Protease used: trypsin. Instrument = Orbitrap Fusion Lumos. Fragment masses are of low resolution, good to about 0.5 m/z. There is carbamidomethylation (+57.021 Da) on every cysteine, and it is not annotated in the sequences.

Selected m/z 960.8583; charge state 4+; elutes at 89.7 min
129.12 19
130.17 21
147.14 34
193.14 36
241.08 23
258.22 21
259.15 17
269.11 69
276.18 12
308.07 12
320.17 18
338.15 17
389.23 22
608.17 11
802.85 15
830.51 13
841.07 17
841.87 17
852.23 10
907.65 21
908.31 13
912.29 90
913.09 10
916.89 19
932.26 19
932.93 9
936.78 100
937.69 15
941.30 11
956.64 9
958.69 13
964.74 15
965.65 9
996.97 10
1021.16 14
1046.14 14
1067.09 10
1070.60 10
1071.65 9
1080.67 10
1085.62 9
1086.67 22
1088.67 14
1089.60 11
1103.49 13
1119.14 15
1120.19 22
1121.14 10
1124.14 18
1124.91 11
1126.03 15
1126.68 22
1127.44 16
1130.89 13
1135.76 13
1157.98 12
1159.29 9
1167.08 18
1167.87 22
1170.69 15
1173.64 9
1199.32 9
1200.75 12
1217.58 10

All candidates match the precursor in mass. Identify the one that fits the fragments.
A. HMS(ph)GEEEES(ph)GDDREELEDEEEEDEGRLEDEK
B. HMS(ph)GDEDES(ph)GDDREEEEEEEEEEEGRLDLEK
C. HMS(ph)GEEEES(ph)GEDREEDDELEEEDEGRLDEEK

Option: B; peptide: HMS(ph)GDEDES(ph)GDDREEEEEEEEEEEGRLDLEK. The number of matched b and y ions is 4 for A, 17 for B and 5 for C.

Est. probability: 0.99
Peaks accounted for: 147.14 -> y1 +K | 276.18 -> y2 +E | 389.23 -> y3 +L | 830.51 -> y7 | 1088.67 -> y9 +EE | 1217.58 -> y10 +E | 932.26 -> y15^2+ | 269.11 -> b2 +HM | 608.17 -> b5 +S(ph)GD | 852.23 -> b7 +ED | 129.12 -> y1-H2O | 258.22 -> y2-H2O | 338.15 -> b3-H3PO4 | 320.17 -> b6-H3PO4^2+ | 241.08 -> a2 | 802.85 -> y19^3+ or y13^2+ | 936.78 -> prec-H3PO4^4+ | 956.64 -> prec-H2O^4+ | 1089.60 -> y9 isotope